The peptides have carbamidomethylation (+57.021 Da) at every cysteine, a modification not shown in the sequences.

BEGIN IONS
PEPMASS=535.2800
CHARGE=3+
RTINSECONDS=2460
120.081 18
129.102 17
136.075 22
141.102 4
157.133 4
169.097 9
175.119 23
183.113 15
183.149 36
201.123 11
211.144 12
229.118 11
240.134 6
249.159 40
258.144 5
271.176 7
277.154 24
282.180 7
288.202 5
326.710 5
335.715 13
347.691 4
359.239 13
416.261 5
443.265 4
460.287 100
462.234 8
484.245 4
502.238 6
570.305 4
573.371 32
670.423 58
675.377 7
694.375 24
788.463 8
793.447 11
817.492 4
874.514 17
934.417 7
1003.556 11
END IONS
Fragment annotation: 175.119 -> y1+; 288.202 -> y2+; 359.239 -> y3+; 460.287 -> y4+; 573.371 -> y5+; 670.423 -> y6+; 335.715 -> y6++; 817.492 -> y7+; 874.514 -> y8+; 1003.556 -> y9+; 229.118 -> b2+; 934.417 -> b8+; 271.176 -> y2-NH3+; 443.265 -> y4-NH3+; 326.710 -> y6-H2O++; 201.123 -> a2+; 183.149 -> internal PI-CO; 211.144 -> internal PI; 240.134 -> internal EK-H2O; 258.144 -> internal EK; 462.234 -> internal KEGF; 120.081 -> Imm-F
Best candidate: LDN(deam)EKEGFPITAIR (prob. 99%)
Elemental formula: C71H114N18O24
Theoretical neutral mass: 1602.8253 Da
Bonds covered: 10 of 13
Neutral mass: 1602.818 Da
Stretches of unproven order: L1-D2, N3-K5

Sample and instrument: The sample analysed here came from Homo sapiens. Proteolytic enzyme: trypsin. How were the ions fragmented? By HCD.